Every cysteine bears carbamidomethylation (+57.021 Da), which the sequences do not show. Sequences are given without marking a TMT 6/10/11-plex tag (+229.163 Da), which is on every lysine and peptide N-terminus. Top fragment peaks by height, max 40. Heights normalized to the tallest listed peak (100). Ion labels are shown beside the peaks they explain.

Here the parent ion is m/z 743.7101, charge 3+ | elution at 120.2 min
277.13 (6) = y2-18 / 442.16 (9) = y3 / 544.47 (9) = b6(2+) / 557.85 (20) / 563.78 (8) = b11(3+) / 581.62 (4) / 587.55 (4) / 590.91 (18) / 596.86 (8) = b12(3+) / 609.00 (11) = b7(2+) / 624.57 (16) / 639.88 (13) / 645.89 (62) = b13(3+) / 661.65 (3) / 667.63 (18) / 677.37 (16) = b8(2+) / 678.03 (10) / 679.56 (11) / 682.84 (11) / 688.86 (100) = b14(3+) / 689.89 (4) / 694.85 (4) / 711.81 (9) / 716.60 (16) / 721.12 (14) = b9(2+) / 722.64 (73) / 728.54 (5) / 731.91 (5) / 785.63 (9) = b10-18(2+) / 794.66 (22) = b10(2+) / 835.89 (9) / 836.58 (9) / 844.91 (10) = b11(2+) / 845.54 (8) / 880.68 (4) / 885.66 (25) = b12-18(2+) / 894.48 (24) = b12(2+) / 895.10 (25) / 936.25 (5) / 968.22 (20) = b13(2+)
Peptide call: QSGVKEEHSFTVM[Oxidation]EF [99%]
Chemical formula: C93[13C]8H155N21[15N]2O31S
Specificity: one end was not made by the enzyme
Residues the ladder does not order: Q1-E6

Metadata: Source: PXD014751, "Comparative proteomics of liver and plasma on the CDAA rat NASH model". The material is from Rattus norvegicus. The sample: strain: Han Wistar (RjHan:WI); time: 12 weeks on diet; diet: CDAA and CSAA animals mixed in one TMT plex. Digestion enzyme: trypsin. Fragmentation: CID; instrument: Orbitrap Fusion Lumos. Fragment m/z values are accurate only to about 0.5.